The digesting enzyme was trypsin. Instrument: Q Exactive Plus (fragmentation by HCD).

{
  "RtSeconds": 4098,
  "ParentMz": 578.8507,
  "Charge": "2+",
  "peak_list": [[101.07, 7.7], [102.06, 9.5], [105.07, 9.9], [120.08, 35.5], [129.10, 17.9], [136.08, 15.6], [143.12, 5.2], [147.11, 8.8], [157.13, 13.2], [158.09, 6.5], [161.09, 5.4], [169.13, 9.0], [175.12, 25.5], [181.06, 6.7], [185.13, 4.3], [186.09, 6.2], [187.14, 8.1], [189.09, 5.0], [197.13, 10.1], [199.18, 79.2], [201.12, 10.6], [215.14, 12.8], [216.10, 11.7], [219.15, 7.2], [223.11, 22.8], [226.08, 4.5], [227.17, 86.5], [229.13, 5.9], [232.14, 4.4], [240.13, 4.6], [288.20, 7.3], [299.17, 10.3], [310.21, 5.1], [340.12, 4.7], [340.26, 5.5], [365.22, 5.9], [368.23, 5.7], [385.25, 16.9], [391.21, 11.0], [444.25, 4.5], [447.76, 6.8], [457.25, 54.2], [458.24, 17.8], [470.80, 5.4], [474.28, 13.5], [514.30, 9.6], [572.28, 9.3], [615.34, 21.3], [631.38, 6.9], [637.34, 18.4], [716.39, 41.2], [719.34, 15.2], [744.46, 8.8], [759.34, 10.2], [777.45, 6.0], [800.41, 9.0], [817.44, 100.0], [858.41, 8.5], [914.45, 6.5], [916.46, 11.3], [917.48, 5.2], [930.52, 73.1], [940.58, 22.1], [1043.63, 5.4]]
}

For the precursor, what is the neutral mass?
A neutral mass of 1155.687 Da follows from (m/z − 1.00728) × 2.

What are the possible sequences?
LLITTTEPIR
Estimated confidence: confident, 99%
Competing matches: nothing close

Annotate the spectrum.
mz,ion
102.06,E immonium
158.09,y1-NH3
175.12,y1
187.14,internal-IT-CO
197.13,internal-IT-H2O
199.18,a2
215.14,internal-IT
227.17,b2
288.20,y2
299.17,y5-H2O²⁺
340.26,b3
368.23,y3-NH3
385.25,y3
457.25,y8-NH3²⁺
514.30,y4
615.34,y5
716.39,y6
800.41,y7-NH3
817.44,y7
930.52,y8
Likely also present: TSEEKIEVVFDPQGR, charge 3, m/z 578.63; its peaks: b2 189.09, y2 232.14, y5 572.28, y6 719.34, b8 916.46, y8 917.48